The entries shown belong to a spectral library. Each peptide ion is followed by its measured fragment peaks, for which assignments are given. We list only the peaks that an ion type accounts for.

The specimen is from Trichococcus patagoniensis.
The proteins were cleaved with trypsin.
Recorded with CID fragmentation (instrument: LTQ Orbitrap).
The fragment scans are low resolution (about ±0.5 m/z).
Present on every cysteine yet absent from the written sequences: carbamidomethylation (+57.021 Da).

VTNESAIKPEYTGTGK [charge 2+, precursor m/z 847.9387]
444.0, 10 [b4]
463.0, 17 [y5]
584.0, 16 [b6-H2O]
602.2, 27 [b6]
626.4, 67 [y12++ or y6]
691.1, 7 [y13++]
697.4, 27 [b7-H2O]
747.9, 46 [y14++]
839.1, 96 [p-H2O++]
852.2, 16 [y8]
962.2, 7 [y9-H2O]
980.4, 100 [y9]
981.3, 35 [y9 isotope]
1093.4, 73 [y10]
1164.7, 19 [y11]
1251.5, 30 [y12]
1252.3, 24 [y12 isotope]
1473.7, 6 [b14-H2O]
1491.8, 9 [b14]
Confidence: 0.99